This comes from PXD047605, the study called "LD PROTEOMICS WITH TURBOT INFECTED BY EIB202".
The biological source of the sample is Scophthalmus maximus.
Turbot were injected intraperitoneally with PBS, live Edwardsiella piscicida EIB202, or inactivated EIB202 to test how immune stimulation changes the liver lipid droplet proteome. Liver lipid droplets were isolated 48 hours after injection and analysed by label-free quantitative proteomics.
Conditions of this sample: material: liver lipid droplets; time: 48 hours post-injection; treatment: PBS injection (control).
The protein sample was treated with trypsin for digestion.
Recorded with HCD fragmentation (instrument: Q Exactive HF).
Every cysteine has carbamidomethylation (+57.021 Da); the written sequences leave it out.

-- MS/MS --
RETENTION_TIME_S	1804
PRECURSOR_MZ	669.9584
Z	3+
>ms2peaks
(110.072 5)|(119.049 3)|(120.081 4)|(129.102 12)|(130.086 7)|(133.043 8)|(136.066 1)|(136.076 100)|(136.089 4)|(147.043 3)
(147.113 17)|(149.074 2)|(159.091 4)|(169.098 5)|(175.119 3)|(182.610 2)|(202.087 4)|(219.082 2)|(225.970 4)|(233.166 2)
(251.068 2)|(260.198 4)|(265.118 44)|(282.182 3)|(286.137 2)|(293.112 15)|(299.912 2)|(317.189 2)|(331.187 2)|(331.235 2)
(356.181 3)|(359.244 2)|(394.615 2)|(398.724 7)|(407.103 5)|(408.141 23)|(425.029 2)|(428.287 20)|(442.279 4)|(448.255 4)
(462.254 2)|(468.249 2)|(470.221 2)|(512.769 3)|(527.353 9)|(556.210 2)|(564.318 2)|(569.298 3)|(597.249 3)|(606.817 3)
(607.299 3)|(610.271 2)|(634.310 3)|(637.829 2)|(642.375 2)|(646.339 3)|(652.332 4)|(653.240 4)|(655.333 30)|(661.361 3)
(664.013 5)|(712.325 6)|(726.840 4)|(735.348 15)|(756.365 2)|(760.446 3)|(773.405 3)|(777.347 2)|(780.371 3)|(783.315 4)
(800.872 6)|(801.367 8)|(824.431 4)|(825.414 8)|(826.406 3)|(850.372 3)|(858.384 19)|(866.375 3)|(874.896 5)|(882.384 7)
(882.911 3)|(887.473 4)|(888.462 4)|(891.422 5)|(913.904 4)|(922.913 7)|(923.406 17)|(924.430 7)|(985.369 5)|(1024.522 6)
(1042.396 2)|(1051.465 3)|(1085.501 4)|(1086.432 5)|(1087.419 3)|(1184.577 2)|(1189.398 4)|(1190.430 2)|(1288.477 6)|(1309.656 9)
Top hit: YEDMCPSTHNMDVPAIK
Probability: 99%
Not ruled out: n/a
PTMs: only the fixed ones | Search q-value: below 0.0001 | Measured neutral mass: 2006.853 Da | Stretches of unproven order: P6-T8, N10-M11
Fragment ions: 136.08 imm Y, 265.12 a2+, 655.33 y12++, 408.14 b3+, 428.29 y4+, 858.38 y15++, 147.11 y1+, 293.11 b2+, 735.35 y13++, 129.10 y1-H2O+, 1309.66 y12+, 527.35 y5+, 801.37 y14++ M+1, 133.04 imm C(cam), 130.09 y1-NH3+, 922.91 y16++, 800.87 y14++, 1024.52 y9+, 169.10 internal-PA, 110.07 imm H, 407.10 internal-DMC, 726.84 y13-NH3++, 887.47 y8+, 260.20 y2+, 913.90 y16-H2O++, 512.77 y9++, 282.18 internal-PAI, 331.24 y3+, 642.38 y6+